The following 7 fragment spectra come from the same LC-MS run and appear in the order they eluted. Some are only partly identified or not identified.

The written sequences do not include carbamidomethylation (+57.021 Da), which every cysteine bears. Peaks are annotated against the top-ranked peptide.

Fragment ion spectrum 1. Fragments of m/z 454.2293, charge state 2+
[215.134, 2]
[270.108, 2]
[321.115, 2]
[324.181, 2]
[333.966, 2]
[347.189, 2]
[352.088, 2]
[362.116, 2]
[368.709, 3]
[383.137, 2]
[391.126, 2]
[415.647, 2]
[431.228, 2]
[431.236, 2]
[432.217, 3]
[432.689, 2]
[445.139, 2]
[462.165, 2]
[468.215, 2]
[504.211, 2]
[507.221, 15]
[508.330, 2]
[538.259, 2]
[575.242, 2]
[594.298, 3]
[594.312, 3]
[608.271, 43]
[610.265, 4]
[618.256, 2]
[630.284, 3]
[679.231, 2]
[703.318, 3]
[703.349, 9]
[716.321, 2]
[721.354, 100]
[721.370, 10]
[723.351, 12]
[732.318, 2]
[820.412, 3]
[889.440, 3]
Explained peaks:
* 347.189 = y(3) +EAK
* 507.221 = y(4) +C
* 608.271 = y(5) +T
* 721.354 = y(6) +L
* 820.412 = y(7) +V
* 703.349 = y(6)-H2O
* 391.126 = internal-TCE
* 462.165 = internal-TCEA
* 504.211 = internal-LTCE
Proposed peptide: SVLTCEAK
Conf.: very high, 99%
Chemical formula: C37H66N10O14S
Share of listed intensity explained: 68%
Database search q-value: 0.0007
Organism: Caulobacter vibrioides

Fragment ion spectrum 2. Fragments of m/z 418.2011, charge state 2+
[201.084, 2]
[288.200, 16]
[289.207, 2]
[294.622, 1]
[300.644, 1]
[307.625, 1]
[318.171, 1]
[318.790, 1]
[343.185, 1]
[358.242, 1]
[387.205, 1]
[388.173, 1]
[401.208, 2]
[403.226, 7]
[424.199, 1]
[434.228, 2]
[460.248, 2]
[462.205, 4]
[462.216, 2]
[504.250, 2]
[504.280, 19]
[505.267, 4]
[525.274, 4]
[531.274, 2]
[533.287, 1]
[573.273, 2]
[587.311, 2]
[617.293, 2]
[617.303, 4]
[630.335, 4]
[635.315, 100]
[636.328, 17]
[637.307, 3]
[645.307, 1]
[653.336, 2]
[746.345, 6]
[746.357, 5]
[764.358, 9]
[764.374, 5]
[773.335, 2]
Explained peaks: none made
Proposed peptide: no confident match

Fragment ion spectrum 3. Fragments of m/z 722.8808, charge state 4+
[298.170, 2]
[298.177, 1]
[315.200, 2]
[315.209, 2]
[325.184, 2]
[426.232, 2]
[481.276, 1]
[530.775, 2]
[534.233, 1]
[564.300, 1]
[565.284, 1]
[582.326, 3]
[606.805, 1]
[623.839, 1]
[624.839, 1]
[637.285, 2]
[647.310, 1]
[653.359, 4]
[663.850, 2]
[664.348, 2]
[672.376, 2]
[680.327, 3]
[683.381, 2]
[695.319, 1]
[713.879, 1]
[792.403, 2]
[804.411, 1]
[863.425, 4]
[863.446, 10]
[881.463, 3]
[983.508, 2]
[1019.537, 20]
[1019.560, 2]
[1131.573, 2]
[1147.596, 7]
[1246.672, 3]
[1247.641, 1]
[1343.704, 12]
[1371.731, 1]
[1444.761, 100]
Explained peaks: none made
Proposed peptide: no reliable match
Some peaks fit a peptide that may have been co-isolated: TPVQGVALDTSASAK/2 at m/z 722.88, with b(3) 298.177, b(4) 426.232, y(6) 564.300, b(6) 582.326, b(7) 653.359, y(9) 863.446, y(11) 1019.537, y(12) 1147.596

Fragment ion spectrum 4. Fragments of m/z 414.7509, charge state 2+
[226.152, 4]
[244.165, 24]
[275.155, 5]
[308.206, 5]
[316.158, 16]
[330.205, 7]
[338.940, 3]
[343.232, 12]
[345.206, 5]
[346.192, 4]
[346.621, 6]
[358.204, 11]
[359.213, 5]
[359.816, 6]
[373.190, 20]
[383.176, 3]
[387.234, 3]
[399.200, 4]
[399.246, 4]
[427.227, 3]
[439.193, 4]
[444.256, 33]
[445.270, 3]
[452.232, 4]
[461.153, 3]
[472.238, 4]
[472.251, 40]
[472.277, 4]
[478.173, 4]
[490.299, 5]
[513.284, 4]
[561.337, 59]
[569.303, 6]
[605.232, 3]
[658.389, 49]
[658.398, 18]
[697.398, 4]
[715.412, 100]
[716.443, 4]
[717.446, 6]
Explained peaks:
* 244.165 = y(2) +PK
* 343.232 = y(3) +V
* 561.337 = y(5) +FA
* 658.389 = y(6) +P
* 715.412 = y(7) +G
* 226.152 = y(2)-H2O
Proposed peptide: IGPFAVPK
Conf.: very high, 98%
Chemical formula: C41H65N9O9
Share of listed intensity explained: 49%
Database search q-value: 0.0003

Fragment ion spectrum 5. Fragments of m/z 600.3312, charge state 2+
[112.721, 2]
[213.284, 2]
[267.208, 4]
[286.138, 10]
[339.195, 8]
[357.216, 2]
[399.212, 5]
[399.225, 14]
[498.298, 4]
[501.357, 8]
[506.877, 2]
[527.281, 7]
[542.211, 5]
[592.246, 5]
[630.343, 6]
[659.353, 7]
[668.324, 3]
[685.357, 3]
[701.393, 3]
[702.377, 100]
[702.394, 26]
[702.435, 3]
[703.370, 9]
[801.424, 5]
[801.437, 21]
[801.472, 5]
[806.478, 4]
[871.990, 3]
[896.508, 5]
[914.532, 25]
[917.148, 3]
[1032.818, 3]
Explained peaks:
* 702.377 = y(6)
* 801.437 = y(7) +V
* 914.532 = y(8) +L
* 286.138 = b(3) +ADV
* 399.225 = b(4) +L
* 498.298 = b(5) +V
* 685.357 = y(6)-NH3
* 896.508 = y(8)-H2O
Proposed peptide: ADVLVPTITDR
Conf.: high, 90%
Chemical formula: C52H90N14O18
Share of listed intensity explained: 58%
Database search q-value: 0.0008
Organism: Caulobacter vibrioides

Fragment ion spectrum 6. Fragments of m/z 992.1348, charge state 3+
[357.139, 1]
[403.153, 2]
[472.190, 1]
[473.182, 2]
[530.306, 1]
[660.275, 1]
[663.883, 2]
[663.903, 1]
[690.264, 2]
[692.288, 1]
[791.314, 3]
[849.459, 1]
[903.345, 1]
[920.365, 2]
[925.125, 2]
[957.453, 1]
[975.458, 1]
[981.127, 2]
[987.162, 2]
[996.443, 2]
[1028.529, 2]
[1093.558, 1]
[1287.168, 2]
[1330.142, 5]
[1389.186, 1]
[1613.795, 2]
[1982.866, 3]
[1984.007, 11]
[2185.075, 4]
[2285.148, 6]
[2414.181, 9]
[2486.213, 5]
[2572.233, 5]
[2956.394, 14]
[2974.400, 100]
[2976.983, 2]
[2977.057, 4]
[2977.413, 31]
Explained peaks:
* 530.306 = y(10) 2+
* 663.883 = y(13) 2+ +GPL
* 1984.007 = y(20)
* 2285.148 = y(23) +TEA
* 2414.181 = y(24) +E
* 2572.233 = y(26) +SA
* 1330.142 = y(27) 2+ +S
* 403.153 = b(4)
* 690.264 = b(7) +SAE
* 791.314 = b(8) +T
* 920.365 = b(9) +E
* 903.345 = b(9)-NH3
* 2974.400 = parent
Proposed peptide: SNNSSAETEAPETTGGDGPLLDLTDAGVKK
Conf.: high, 90%
Chemical formula: C122H200N34O52
Share of listed intensity explained: 62%
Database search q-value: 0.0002
Organism: Caulobacter vibrioides

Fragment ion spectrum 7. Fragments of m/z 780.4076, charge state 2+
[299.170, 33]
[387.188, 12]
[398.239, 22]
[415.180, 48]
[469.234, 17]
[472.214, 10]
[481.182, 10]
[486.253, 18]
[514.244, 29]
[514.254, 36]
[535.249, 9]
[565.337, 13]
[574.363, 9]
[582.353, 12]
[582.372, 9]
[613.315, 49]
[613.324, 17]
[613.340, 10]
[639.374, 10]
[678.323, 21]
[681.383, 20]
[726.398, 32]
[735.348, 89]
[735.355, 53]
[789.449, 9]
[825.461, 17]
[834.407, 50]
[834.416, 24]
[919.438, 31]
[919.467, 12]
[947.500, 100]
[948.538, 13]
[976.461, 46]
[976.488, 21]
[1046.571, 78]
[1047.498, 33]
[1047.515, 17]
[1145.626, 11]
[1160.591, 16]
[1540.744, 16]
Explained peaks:
* 678.323 = y(6)
* 735.355 = y(7) +G
* 834.416 = y(8) +V
* 947.500 = y(9) +I
* 1046.571 = y(10) +V
* 1145.626 = y(11) +V
* 415.180 = b(4)
* 514.254 = b(5) +V
* 613.315 = b(6) +V
* 726.398 = b(7) +I
* 825.461 = b(8) +V
* 387.188 = a(4)
* 486.253 = a(5)
Proposed peptide: GDLEVVIVGDTTVDK
Conf.: high, 90%
Chemical formula: C67H114N16O26
Share of listed intensity explained: 46%
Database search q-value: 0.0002
Organism: Caulobacter vibrioides
Probable co-eluting peptide: NALVIAGPEVDANFK/2 at m/z 779.41, with b(3) 299.170, b(4) 398.239, b(6) 582.353, b(7) 639.374, y(9) 976.461, y(10) 1047.498, y(11) 1160.591

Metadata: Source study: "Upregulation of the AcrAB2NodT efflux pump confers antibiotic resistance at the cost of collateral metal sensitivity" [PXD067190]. The sample is from Caulobacter vibrioides. The study asks what physiological cost comes from constitutive upregulation of the AcrAB2NodT efflux pump in a Caulobacter vibrioides tipR deletion mutant, which is sensitive to copper and other transition metals. Whole-cell proteomes of exponential-phase cultures, treated with copper for one hour, were analysed by LC-MS/MS. Sample details: material: whole cells (total protein fraction). Protease for the digest: trypsin. MS/MS acquired on timsTOF Pro.